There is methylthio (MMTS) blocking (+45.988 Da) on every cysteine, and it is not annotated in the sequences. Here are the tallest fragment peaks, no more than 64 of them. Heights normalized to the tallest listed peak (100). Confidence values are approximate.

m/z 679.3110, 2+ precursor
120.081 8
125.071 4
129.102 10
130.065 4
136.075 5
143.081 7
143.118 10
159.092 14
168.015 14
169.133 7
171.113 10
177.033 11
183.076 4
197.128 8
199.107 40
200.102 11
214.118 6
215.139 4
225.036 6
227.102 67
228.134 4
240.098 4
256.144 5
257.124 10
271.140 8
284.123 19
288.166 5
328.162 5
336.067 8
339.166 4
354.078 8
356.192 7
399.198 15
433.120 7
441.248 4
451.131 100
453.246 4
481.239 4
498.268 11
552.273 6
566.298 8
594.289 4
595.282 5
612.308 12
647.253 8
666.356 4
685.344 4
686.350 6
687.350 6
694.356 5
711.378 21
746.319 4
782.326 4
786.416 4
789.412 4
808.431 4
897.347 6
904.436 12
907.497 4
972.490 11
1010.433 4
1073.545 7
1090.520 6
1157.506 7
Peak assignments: b2-H2O 125.071, b2 143.081, y1 168.015, y2 225.036, b3 271.140, int(PEG) 284.123, int(AQQ) 328.162, y3-H2O 336.067, y3 354.078, int(QQV) 356.192, b4 399.198, y4-H2O 433.120, int(QVNV) 441.248, y4 451.131, b5-NH3 481.239, b5 498.268, b6-NH3 595.282, b6 612.308, y6 647.253, b7-NH3 694.356, b7 711.378, y7 746.319, b8 808.431, b9 907.497
Top hit: AAQQVNVPVPEGC (confident, 99%)
PTMs: only the fixed ones | Theoretical neutral mass: 1356.6166 Da | Error: -6.7 ppm | Share of listed intensity explained: 45% | Cleavages seen: 11 of 12 | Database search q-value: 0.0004 | Protein's organism: Marchantia polymorpha | Specificity: one end was not made by the enzyme | Order taken from the database: none

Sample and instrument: Organism: Marchantia polymorpha. Protease for the digest: trypsin. Instrument: Orbitrap Exploris 480 (fragmentation by HCD).